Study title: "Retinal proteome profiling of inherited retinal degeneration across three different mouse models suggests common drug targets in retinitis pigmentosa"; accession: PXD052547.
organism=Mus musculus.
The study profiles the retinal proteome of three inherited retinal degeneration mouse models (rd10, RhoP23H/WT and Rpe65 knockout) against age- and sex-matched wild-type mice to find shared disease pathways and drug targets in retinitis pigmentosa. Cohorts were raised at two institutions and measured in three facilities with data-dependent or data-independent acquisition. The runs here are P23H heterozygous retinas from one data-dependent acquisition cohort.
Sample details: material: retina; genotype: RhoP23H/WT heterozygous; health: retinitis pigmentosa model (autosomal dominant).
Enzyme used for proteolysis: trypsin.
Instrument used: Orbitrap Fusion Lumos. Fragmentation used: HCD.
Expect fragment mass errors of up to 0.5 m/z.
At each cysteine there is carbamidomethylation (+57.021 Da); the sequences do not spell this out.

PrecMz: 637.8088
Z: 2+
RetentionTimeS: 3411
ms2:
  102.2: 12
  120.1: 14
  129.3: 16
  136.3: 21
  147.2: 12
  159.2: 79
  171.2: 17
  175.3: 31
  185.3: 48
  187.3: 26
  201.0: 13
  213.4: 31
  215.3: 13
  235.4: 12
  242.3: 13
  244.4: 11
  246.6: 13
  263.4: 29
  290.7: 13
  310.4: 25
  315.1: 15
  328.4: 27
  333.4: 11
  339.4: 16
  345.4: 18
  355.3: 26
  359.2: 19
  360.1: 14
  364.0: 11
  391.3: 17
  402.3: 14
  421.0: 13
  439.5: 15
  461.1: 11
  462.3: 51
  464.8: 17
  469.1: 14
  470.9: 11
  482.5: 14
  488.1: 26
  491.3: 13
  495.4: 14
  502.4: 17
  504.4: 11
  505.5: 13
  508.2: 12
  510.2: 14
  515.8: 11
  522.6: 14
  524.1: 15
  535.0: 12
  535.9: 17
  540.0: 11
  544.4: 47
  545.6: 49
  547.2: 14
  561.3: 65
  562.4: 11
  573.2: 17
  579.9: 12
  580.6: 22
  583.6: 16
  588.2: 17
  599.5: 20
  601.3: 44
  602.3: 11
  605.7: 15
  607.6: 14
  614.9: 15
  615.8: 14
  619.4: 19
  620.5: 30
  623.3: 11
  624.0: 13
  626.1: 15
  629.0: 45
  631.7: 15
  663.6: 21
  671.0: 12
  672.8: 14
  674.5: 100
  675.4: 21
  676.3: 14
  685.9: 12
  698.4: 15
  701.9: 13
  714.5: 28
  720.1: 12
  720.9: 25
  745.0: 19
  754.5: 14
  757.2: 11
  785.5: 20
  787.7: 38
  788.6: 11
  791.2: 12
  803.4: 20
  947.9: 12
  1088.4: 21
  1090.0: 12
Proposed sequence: DPDCLLVATDR [near certain]
Modifications: only the fixed ones
Formula: C52H87N15O20S
Precursor error: +4.5 ppm
Explained intensity: 31%
Protein match: Chronophin (Pdxp, P60487)
Organism: Mus musculus
Order not shown by the fragments: D1-P2, T9-D10
Peaks accounted for: 175.3 (y1), 391.3 (y3), 462.3 (y4), 561.3 (y5), 674.5 (y6), 787.7 (y7), 213.4 (b2), 328.4 (b3), 488.1 (b4), 601.3 (b5), 714.5 (b6), 310.4 (b3-H2O), 185.3 (a2), 629.0 (p-H2O^2+), 562.4 (y5 iso1), 602.3 (b5 iso1), 675.4 (y6 iso1), 788.6 (y7 iso1)